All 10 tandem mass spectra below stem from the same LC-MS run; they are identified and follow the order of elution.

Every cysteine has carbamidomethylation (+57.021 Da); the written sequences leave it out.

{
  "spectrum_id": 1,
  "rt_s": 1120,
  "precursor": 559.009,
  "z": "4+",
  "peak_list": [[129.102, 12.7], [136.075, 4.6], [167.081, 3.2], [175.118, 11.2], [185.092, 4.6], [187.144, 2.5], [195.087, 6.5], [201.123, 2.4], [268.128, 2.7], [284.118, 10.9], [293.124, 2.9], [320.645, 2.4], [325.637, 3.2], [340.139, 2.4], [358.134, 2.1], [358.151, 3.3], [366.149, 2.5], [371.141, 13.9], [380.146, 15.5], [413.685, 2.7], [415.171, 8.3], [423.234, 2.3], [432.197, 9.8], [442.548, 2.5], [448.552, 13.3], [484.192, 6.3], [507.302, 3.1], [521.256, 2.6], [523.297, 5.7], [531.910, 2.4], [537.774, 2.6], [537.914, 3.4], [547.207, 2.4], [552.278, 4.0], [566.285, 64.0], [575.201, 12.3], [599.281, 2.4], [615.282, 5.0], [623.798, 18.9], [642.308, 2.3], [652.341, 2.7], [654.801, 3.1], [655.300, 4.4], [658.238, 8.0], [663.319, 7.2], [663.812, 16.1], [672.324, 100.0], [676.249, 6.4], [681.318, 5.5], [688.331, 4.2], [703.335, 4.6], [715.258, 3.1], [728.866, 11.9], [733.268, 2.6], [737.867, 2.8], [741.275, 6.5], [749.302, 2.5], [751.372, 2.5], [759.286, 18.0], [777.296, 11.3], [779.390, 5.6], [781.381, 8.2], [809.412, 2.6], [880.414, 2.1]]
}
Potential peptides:
1. HGYGCTTLPDGHREEGKYR	99%
Species: Homo sapiens
Interpreted peaks:
m/z 175.118: y1
m/z 523.297: y4
m/z 652.341: y5
m/z 781.381: y6
m/z 537.774: y8^2
m/z 566.285: y9^2
m/z 623.798: y10^2
m/z 672.324: y11^2
m/z 448.552: y11^3
m/z 728.866: y12^2
m/z 779.390: y13^2
m/z 195.087: b2
m/z 358.151: b3
m/z 415.171: b4
m/z 575.201: b5
m/z 676.249: b6
m/z 777.296: b7
m/z 615.282: y10-17^2
m/z 663.319: y11-18^2
m/z 663.812: y11-17^2
m/z 340.139: b3-18
m/z 658.238: b6-18
m/z 759.286: b7-18
m/z 380.146: b7-18^2
m/z 547.207: a5
m/z 749.302: a7
m/z 136.075: Y immonium

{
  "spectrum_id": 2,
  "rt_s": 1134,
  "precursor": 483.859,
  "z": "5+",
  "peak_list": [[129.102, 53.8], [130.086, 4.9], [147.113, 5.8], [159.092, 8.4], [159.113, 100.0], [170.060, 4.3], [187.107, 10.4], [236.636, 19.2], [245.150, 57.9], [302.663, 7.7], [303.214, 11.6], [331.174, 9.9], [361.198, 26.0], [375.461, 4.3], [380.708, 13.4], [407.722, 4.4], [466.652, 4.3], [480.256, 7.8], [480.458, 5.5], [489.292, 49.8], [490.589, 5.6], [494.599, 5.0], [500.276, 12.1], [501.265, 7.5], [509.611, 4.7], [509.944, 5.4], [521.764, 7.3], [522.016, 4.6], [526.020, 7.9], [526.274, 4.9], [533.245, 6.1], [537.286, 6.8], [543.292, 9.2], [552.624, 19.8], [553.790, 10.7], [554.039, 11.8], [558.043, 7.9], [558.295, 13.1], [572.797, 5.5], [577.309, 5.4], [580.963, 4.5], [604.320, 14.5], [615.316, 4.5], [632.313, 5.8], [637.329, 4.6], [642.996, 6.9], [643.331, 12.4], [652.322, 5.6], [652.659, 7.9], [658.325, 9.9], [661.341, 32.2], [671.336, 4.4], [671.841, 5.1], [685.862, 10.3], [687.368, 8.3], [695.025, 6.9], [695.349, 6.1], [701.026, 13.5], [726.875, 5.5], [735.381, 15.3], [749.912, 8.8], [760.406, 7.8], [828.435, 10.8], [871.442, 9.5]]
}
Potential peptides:
1. SVKKEDTEKERPVEVGDWRK	99%
Species: Homo sapiens
Interpreted peaks:
m/z 147.113: y1
m/z 303.214: y2
m/z 489.292: y3
m/z 245.150: y3^2
m/z 604.320: y4
m/z 302.663: y4^2
m/z 661.341: y5
m/z 331.174: y5^2
m/z 760.406: y6
m/z 380.708: y6^2
m/z 543.292: y9^2
m/z 685.862: y11^2
m/z 749.912: y12^2
m/z 500.276: y12^3
m/z 615.316: y15^3
m/z 658.325: y16^3
m/z 701.026: y17^3
m/z 187.107: b2
m/z 687.368: b6
m/z 509.611: b13^3
m/z 828.435: b14^2
m/z 552.624: b14^3
m/z 642.996: b17^3
m/z 129.102: y1-18
m/z 130.086: y1-17
m/z 236.636: y3-17^2
m/z 643.331: y5-18
m/z 871.442: y7-18
m/z 159.113: a2
m/z 480.256: precursor-18^5
m/z 501.265: internal KKED
m/z 159.092: W immonium
m/z 480.458: precursor-18^5 M+1
m/z 509.944: b13^3 M+1

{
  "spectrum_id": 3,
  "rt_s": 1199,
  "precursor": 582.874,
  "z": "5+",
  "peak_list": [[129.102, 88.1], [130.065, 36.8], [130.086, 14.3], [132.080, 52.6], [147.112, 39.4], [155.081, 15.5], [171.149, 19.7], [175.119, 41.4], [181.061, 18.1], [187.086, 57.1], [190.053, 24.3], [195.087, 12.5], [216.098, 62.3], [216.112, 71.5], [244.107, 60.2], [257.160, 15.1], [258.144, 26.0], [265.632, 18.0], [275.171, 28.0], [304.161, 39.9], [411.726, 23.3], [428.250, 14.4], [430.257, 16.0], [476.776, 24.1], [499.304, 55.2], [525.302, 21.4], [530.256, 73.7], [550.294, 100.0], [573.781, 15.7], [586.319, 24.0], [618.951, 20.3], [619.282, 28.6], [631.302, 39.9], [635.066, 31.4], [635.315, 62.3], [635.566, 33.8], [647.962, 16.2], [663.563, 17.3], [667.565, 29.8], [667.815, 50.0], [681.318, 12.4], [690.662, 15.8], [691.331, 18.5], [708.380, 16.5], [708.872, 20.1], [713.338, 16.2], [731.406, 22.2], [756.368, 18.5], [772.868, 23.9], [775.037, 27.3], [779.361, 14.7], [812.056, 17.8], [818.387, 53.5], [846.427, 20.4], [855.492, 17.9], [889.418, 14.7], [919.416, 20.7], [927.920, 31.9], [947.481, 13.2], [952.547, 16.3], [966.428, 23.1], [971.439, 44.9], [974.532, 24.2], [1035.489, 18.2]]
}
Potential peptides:
1. GWSQEGPVKSPAECREEHSKTPEER	90%
Species: Homo sapiens
Interpreted peaks:
m/z 175.119: y1
m/z 304.161: y2
m/z 530.256: y4
m/z 265.632: y4^2
m/z 631.302: y5
m/z 846.427: y7
m/z 779.361: y12^2
m/z 927.920: y15^2
m/z 618.951: y15^3
m/z 971.439: y16^2
m/z 647.962: y16^3
m/z 1035.489: y17^2
m/z 690.662: y17^3
m/z 775.037: y20^3
m/z 244.107: b2
m/z 919.416: y15-17^2
m/z 216.112: a2
m/z 619.282: y15^3 M+1

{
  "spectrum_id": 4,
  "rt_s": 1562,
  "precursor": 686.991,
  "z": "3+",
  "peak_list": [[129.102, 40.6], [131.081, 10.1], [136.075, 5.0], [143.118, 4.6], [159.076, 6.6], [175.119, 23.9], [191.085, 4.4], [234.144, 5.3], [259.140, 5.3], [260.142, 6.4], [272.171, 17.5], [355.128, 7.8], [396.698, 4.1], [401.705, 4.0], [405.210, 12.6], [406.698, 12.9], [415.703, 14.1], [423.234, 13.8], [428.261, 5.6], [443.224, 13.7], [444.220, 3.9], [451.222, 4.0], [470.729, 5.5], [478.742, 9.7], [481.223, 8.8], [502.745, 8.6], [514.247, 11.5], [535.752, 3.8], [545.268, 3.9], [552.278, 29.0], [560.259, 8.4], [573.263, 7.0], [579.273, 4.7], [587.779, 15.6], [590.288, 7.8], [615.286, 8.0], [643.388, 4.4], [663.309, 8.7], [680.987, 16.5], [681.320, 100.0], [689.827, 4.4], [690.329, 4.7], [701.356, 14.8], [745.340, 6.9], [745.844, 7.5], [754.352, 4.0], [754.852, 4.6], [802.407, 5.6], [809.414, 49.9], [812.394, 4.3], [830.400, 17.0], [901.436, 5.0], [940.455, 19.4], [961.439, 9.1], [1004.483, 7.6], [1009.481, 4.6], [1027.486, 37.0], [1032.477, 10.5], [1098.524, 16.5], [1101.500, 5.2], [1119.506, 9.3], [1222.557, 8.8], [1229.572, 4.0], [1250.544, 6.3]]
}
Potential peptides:
1. SAEREKEMASMKEEFTR	99%
Species: Homo sapiens
Interpreted peaks:
m/z 175.119: y1
m/z 423.234: y3
m/z 552.278: y4
m/z 681.320: y5
m/z 809.414: y6
m/z 405.210: y6^2
m/z 940.455: y7
m/z 470.729: y7^2
m/z 1027.486: y8
m/z 514.247: y8^2
m/z 1098.524: y9
m/z 1229.572: y10
m/z 615.286: y10^2
m/z 159.076: b2
m/z 444.220: b4
m/z 573.263: b5
m/z 701.356: b6
m/z 830.400: b7
m/z 415.703: b7^2
m/z 961.439: b8
m/z 481.223: b8^2
m/z 1032.477: b9
m/z 1119.506: b10
m/z 560.259: b10^2
m/z 1250.544: b11
m/z 689.827: b12^2
m/z 754.352: b13^2
m/z 259.140: y2-17
m/z 663.309: y5-18
m/z 396.698: y6-17^2
m/z 1009.481: y8-18
m/z 812.394: b7-18
m/z 406.698: b7-18^2
m/z 1101.500: b10-18
m/z 745.340: b13-18^2
m/z 131.081: a2
m/z 545.268: a5
m/z 802.407: a7
m/z 1004.483: a9
m/z 1222.557: a11
m/z 680.987: precursor-18^3
m/z 260.142: internal MK
m/z 690.329: b12^2 M+1
m/z 745.844: b13-18^2 M+1
m/z 754.852: b13^2 M+1

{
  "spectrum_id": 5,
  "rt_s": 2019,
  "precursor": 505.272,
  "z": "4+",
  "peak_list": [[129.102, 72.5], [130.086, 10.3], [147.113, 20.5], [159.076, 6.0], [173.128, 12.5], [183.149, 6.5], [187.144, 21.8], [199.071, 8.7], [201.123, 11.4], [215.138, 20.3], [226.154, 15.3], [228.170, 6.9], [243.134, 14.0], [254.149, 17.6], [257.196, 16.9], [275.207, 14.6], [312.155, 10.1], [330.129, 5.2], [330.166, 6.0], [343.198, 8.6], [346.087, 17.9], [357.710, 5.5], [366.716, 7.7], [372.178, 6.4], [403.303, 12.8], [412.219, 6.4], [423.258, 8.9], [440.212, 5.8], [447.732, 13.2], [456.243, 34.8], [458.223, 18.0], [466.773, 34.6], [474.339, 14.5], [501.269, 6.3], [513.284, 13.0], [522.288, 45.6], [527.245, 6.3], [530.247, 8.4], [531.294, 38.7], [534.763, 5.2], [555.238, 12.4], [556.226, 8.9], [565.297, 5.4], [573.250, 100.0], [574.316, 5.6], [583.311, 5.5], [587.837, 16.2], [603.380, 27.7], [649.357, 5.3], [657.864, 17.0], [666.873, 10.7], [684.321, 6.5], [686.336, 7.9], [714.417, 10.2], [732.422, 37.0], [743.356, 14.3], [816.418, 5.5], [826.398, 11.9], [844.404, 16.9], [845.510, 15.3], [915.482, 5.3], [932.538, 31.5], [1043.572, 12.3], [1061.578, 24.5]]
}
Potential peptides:
1. KVDDDLGTIESLEEAKKK	99%
Species: Homo sapiens
Interpreted peaks:
m/z 147.113: y1
m/z 275.207: y2
m/z 403.303: y3
m/z 474.339: y4
m/z 603.380: y5
m/z 732.422: y6
m/z 366.716: y6^2
m/z 845.510: y7
m/z 423.258: y7^2
m/z 932.538: y8
m/z 466.773: y8^2
m/z 1061.578: y9
m/z 531.294: y9^2
m/z 587.837: y10^2
m/z 666.873: y12^2
m/z 228.170: b2
m/z 343.198: b3
m/z 458.223: b4
m/z 573.250: b5
m/z 686.336: b6
m/z 743.356: b7
m/z 372.178: b7^2
m/z 844.404: b8
m/z 129.102: y1-18
m/z 130.086: y1-17
m/z 257.196: y2-18
m/z 714.417: y6-18
m/z 357.710: y6-18^2
m/z 1043.572: y9-18
m/z 522.288: y9-18^2
m/z 657.864: y12-18^2
m/z 440.212: b4-18
m/z 555.238: b5-18
m/z 556.226: b5-17
m/z 826.398: b8-18
m/z 534.763: b10-18^2
m/z 159.076: internal GT
m/z 173.128: internal SL-28
m/z 187.144: internal TI-28
m/z 201.123: internal SL
m/z 215.138: internal TI
m/z 243.134: internal IE
m/z 312.155: internal IES-18
m/z 330.129: internal VDD
m/z 330.166: internal IES
m/z 346.087: internal DDD

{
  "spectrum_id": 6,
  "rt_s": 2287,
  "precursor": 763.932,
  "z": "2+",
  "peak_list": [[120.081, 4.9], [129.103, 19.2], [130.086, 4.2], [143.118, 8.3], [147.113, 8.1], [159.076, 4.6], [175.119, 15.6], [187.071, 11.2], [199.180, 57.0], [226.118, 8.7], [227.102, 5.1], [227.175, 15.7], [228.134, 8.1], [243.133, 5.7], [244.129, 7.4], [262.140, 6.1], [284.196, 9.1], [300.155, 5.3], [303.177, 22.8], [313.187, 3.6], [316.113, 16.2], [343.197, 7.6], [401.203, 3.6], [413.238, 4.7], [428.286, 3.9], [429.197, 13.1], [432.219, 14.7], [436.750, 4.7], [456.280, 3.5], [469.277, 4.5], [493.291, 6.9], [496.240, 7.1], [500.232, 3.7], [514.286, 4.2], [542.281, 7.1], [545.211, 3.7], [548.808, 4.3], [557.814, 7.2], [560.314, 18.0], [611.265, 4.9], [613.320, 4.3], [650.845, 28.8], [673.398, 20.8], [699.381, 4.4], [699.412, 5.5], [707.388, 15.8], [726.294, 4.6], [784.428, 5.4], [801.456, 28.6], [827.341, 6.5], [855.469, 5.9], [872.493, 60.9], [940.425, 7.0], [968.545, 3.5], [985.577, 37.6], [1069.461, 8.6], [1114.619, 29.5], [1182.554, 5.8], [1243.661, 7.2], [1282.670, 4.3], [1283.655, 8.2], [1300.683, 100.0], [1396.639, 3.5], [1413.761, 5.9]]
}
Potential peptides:
1. LIGEELAQLKEQR	99%
Species: Homo sapiens
Interpreted peaks:
m/z 175.119: y1
m/z 303.177: y2
m/z 432.219: y3
m/z 560.314: y4
m/z 673.398: y5
m/z 801.456: y6
m/z 872.493: y7
m/z 436.750: y7^2
m/z 985.577: y8
m/z 493.291: y8^2
m/z 1114.619: y9
m/z 557.814: y9^2
m/z 1243.661: y10
m/z 1300.683: y11
m/z 650.845: y11^2
m/z 1413.761: y12
m/z 707.388: y12^2
m/z 227.175: b2
m/z 284.196: b3
m/z 413.238: b4
m/z 542.281: b5
m/z 784.428: y6-17
m/z 855.469: y7-17
m/z 968.545: y8-17
m/z 548.808: y9-18^2
m/z 1282.670: y11-18
m/z 1283.655: y11-17
m/z 199.180: a2
m/z 514.286: a5
m/z 159.076: internal GE-28
m/z 187.071: internal GE
m/z 243.133: internal EL
m/z 300.155: internal IGE
m/z 313.187: internal LAQ
m/z 316.113: internal GEE
m/z 429.197: internal IGEE

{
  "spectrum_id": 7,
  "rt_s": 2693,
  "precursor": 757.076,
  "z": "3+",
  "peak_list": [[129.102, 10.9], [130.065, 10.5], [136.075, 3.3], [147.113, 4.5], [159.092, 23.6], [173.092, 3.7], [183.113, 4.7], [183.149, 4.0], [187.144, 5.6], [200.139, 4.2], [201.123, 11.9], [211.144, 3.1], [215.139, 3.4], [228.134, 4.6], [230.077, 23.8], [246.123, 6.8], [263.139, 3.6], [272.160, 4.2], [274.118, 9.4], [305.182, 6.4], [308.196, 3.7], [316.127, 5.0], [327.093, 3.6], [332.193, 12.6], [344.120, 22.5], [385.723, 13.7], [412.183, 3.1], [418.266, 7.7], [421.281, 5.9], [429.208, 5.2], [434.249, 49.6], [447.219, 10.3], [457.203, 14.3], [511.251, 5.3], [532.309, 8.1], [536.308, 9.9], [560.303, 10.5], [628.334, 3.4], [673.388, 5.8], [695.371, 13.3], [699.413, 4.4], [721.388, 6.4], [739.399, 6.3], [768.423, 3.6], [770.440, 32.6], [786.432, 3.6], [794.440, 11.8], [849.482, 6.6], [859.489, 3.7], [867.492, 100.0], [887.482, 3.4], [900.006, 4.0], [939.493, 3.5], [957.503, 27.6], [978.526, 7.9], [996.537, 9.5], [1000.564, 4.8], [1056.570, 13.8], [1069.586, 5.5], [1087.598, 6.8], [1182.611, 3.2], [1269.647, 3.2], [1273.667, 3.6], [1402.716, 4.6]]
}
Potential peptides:
1. EVKKDSVTLSWEPPLIDGGAK	99%
Species: Homo sapiens
Interpreted peaks:
m/z 147.113: y1
m/z 332.193: y4
m/z 447.219: y5
m/z 560.303: y6
m/z 673.388: y7
m/z 770.440: y8
m/z 385.723: y8^2
m/z 867.492: y9
m/z 434.249: y9^2
m/z 996.537: y10
m/z 1182.611: y11
m/z 1269.647: y12
m/z 786.432: b7
m/z 887.482: b8
m/z 1000.564: b9
m/z 1087.598: b10
m/z 1273.667: b11
m/z 1402.716: b12
m/z 129.102: y1-18
m/z 200.139: y2-18
m/z 429.208: y5-18
m/z 849.482: y9-18
m/z 978.526: y10-18
m/z 768.423: b7-18
m/z 1069.586: b10-18
m/z 628.334: b11-18^2
m/z 201.123: a2
m/z 859.489: a8
m/z 183.149: internal PL-28
m/z 187.144: internal TL-28
m/z 211.144: internal PL
m/z 215.139: internal TL
m/z 230.077: internal DGG
m/z 246.123: internal SW-28
m/z 274.118: internal SW
m/z 308.196: internal PPL
m/z 316.127: internal WE
m/z 421.281: internal PPLI
m/z 536.308: internal PPLID
m/z 159.092: W immonium

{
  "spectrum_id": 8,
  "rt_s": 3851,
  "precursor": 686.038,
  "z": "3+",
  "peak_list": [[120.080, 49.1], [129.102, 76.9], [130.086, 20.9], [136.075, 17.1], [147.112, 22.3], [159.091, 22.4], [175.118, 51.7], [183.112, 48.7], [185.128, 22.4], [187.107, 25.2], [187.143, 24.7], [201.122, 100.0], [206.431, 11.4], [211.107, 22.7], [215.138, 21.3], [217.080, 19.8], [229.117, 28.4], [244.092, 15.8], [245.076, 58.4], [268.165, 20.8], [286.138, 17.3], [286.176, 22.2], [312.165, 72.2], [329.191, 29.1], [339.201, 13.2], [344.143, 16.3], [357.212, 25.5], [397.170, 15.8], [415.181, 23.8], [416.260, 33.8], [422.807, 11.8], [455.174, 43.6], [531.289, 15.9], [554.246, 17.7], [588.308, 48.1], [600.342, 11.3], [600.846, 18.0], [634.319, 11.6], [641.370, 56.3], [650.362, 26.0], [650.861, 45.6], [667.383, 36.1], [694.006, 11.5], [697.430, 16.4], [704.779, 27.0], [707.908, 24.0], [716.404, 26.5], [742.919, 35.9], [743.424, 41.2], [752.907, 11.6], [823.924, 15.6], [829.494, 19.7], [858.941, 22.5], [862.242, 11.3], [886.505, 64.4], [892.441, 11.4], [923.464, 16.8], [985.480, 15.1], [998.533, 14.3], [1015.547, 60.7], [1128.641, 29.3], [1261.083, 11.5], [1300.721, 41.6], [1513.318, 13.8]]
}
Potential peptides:
1. EVEN[Deamidated]VAITALEGLKGDLAGR	98%
Species: Homo sapiens
Interpreted peaks:
m/z 175.118: y1
m/z 416.260: y4
m/z 531.289: y5
m/z 588.308: y6
m/z 716.404: y7
m/z 829.494: y8
m/z 886.505: y9
m/z 1015.547: y10
m/z 1128.641: y11
m/z 600.342: y12^2
m/z 1300.721: y13
m/z 650.861: y13^2
m/z 742.919: y15^2
m/z 229.117: b2
m/z 998.533: y10-17
m/z 211.107: b2-18
m/z 455.174: b4-18
m/z 554.246: b5-18
m/z 201.122: a2
m/z 268.165: internal AIT-18
m/z 286.138: internal N[Deamidated]VA
m/z 286.176: internal AIT
m/z 344.143: internal VEN[Deamidated]
m/z 357.212: internal AITA
m/z 415.181: internal EN[Deamidated]VA
m/z 743.424: y15^2 M+1

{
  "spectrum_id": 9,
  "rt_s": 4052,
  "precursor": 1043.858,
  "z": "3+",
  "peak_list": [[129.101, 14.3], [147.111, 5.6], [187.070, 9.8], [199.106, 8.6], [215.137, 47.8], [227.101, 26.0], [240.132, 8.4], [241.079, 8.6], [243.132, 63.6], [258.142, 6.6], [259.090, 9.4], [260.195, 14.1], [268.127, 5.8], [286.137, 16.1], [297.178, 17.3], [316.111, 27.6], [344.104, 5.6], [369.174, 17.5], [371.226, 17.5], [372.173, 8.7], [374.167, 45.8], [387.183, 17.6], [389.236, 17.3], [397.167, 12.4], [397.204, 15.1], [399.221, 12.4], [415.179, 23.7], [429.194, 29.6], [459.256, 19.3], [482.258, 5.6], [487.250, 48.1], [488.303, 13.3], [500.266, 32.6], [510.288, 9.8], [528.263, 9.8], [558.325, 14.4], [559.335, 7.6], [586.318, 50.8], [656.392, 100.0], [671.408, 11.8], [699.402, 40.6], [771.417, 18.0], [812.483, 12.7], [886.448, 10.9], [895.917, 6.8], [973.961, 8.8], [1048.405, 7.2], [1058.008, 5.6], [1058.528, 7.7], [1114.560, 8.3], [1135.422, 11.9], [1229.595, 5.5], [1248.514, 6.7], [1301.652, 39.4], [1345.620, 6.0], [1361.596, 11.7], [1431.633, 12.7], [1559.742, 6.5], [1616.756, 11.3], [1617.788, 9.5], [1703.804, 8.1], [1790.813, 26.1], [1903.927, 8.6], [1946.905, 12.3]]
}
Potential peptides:
1. IEEGVPQ[Deamidated]FLVLISSGKSDDEVDDPAVELK	90%
Species: Homo sapiens
Interpreted peaks:
m/z 147.111: y1
m/z 260.195: y2
m/z 389.236: y3
m/z 488.303: y4
m/z 559.335: y5
m/z 656.392: y6
m/z 771.417: y7
m/z 886.448: y8
m/z 1114.560: y10
m/z 1431.633: y13
m/z 1559.742: y14
m/z 1616.756: y15
m/z 1790.813: y17
m/z 895.917: y17^2
m/z 1058.528: y20^2
m/z 1301.652: y24^2
m/z 243.132: b2
m/z 372.173: b3
m/z 429.194: b4
m/z 528.263: b5
m/z 129.101: y1-18
m/z 371.226: y3-18
m/z 215.137: a2
m/z 500.266: a5
m/z 187.070: internal EG
m/z 199.106: internal PQ[Deamidated]-28
m/z 227.101: internal PQ[Deamidated]
m/z 241.079: internal EE-18
m/z 259.090: internal EE
m/z 268.127: internal EGV-18
m/z 286.137: internal EGV
m/z 316.111: internal EEG
m/z 374.167: internal PQ[Deamidated]F
m/z 397.204: internal PAVE
m/z 415.179: internal EEGV
m/z 487.250: internal PQ[Deamidated]FL
m/z 510.288: internal PAVEL
m/z 586.318: internal PQ[Deamidated]FLV
m/z 699.402: internal PQ[Deamidated]FLVL

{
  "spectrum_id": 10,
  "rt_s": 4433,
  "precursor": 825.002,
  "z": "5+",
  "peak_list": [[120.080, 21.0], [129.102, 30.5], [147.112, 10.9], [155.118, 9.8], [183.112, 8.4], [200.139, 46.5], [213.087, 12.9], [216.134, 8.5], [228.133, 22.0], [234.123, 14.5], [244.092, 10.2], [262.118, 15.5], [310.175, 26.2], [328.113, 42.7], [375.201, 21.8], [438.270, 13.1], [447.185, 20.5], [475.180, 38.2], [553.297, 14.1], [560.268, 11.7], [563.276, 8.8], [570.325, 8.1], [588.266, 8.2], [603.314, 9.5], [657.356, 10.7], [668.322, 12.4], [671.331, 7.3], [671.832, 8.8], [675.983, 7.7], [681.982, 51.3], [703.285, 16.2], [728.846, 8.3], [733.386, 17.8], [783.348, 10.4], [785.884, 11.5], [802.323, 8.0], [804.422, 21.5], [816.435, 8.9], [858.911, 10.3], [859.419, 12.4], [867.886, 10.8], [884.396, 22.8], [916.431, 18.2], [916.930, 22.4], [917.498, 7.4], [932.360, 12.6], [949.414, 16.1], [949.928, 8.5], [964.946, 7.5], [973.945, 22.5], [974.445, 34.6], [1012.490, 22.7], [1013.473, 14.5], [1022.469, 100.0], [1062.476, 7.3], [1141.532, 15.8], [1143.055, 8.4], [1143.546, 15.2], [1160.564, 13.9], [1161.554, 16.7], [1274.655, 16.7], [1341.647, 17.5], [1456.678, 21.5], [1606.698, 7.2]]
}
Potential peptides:
1. NLNEDDTFLVFSKAELGALPDDFIDSLEKTDDDKYK	99%
Species: Homo sapiens
Interpreted peaks:
m/z 147.112: y1
m/z 310.175: y2
m/z 438.270: y3
m/z 553.297: y4
m/z 668.322: y5
m/z 783.348: y6
m/z 884.396: y7
m/z 1012.490: y8
m/z 1141.532: y9
m/z 1341.647: y11
m/z 671.331: y11^2
m/z 1456.678: y12
m/z 728.846: y12^2
m/z 858.911: y14^2
m/z 916.431: y15^2
m/z 973.945: y16^2
m/z 1022.469: y17^2
m/z 681.982: y17^3
m/z 228.133: b2
m/z 802.323: b7
m/z 1062.476: b9
m/z 129.102: y1-18
m/z 964.946: y16-18^2
m/z 1013.473: y17-18^2
m/z 932.360: b8-17
m/z 200.139: a2
m/z 213.087: internal PD
m/z 216.134: internal SK
m/z 244.092: internal NE
m/z 328.113: internal PDD
m/z 475.180: internal PDDF
m/z 588.266: internal PDDFI
m/z 120.080: F immonium
m/z 671.832: y11^2 M+1
m/z 859.419: y14^2 M+1
m/z 916.930: y15^2 M+1
m/z 974.445: y16^2 M+1

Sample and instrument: Taxon: Homo sapiens. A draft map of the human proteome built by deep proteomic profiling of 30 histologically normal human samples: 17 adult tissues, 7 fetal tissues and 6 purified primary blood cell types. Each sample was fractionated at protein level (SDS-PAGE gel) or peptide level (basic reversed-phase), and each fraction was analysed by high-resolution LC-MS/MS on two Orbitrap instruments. Experimental condition: clinical group: histologically normal; time: fetal; material: heart; extract: basic reversed-phase peptide fractionation; method: basic reversed-phase fractionation, LTQ Orbitrap Elite; fraction: 06. Digest: trypsin. Ions fragmented via HCD.